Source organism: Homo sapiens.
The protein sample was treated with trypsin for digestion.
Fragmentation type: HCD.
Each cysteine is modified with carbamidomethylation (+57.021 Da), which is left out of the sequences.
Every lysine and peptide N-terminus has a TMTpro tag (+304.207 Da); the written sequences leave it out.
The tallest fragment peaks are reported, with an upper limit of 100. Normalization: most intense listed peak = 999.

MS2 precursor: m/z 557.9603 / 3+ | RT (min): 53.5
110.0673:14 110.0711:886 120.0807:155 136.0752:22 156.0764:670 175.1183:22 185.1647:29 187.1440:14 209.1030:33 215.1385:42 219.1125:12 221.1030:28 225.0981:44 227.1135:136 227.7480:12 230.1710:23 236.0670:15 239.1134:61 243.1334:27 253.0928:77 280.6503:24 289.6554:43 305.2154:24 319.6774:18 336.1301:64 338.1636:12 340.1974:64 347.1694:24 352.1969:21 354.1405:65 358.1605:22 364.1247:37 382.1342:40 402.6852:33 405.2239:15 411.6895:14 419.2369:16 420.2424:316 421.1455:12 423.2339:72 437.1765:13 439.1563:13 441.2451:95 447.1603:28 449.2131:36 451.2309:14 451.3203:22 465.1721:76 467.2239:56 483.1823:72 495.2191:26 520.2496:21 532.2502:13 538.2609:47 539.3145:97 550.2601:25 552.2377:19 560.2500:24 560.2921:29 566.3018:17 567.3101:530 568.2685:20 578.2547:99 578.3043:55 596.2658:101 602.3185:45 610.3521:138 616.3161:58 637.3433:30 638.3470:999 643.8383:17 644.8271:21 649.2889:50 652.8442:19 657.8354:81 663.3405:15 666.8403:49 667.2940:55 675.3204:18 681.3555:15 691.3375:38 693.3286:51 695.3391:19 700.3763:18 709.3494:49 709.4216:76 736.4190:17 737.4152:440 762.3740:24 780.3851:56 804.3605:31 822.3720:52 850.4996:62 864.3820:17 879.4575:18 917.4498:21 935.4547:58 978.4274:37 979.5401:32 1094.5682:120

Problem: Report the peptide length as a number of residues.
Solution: 12 residues long.

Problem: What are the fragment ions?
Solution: 156.0764 y1 +H; 227.1135 y2 +A; 340.1974 y3 +L; 441.2451 y4 +T; 578.3043 y5 +H; 289.6554 y5²⁺; 693.3286 y6 +D; 347.1694 y6²⁺; 822.3720 y7 +E; 411.6895 y7²⁺; 935.4547 y8 +L; 420.2424 b1 +D; 567.3101 b2 +F; 638.3470 b3 +A; 737.4152 b4 +V; 850.4996 b5 +L; 979.5401 b6 +E; 1094.5682 b7 +D; 616.3161 b8²⁺ +H; 666.8403 b9²⁺ +T; 209.1030 y2-H2O; 423.2339 y4-H2O; 560.2921 y5-H2O; 280.6503 y5-H2O²⁺; 675.3204 y6-H2O; 338.1636 y6-H2O²⁺; 804.3605 y7-H2O; 402.6852 y7-H2O²⁺; 917.4498 y8-H2O; 657.8354 b9-H2O²⁺; 539.3145 a2; 610.3521 a3; 709.4216 a4; 187.1440 internal-TL-CO; 215.1385 internal-TL; 219.1125 internal-FA; 221.1030 internal-HT-H2O; 225.0981 internal-DH-CO; 239.1134 internal-HT; 243.1334 internal-LE; 253.0928 internal-DH; 336.1301 internal-DHT-H2O; 352.1969 internal-HTL; 354.1405 internal-DHT; 358.1605 internal-LED; 364.1247 internal-EDH-H2O; 382.1342 internal-EDH; 467.2239 internal-DHTL; 483.1823 internal-EDHT; 495.2191 internal-LEDH; 110.0711 Imm-H; 120.0807 Imm-F; 305.2154 cleaved tag

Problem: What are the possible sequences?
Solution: DFAVLEDHTLAH
ID confidence: 99%

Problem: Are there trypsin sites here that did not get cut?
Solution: None present.

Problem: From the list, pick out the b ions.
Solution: b1, b2, b3, b4, b5, b6, b7, b8 and b9.

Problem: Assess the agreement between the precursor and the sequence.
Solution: Using the theoretical m/z of 557.9602, one obtains an error of +0.1 ppm.

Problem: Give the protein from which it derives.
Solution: Coiled-coil domain-containing protein 50 (CCDC50, Q8IVM0), residues 20 to 31.